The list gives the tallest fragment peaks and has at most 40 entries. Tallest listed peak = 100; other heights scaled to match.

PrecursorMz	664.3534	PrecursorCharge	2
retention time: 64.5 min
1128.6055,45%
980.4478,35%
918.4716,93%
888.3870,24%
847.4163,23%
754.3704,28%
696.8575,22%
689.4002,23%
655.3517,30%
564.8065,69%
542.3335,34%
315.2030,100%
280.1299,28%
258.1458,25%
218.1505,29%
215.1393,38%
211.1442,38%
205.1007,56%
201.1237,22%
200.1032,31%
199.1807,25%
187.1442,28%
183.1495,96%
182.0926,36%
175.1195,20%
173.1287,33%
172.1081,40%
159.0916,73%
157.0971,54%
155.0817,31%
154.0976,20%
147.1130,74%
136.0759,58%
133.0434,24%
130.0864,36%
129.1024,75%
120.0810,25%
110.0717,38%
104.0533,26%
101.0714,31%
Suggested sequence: QAPIGGDFPAVQK 0.90
Precursor error: -0.7 ppm | Explained intensity: 42% | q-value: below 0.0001 | Protein match: Dystrophin (Dmd, P11531) | Protein positions: 2824-2836 | Taxon: Mus musculus | Observed mass: 1326.692 Da
Fragment matches: 101.0714 a1 | 120.0810 imm. F | 129.1024 y1-H2O | 130.0864 y1-NH3 | 147.1130 y1 | 172.1081 a2 | 182.0926 b2-H2O | 200.1032 b2 | 258.1458 y2-NH3 | 280.1299 b3-NH3 | 542.3335 y5 | 564.8065 y11^2+ | 655.3517 precursor-H2O^2+ | 689.4002 y6 | 918.4716 y9 | 1128.6055 y11

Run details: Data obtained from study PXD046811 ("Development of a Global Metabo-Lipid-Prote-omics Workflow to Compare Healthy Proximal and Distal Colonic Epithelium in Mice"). Sampled organism(s): Mus musculus. The sample: genotype: wild type; health: healthy. Digestion enzyme: trypsin. Fragmentation by HCD; spectra measured on Q Exactive HF-X.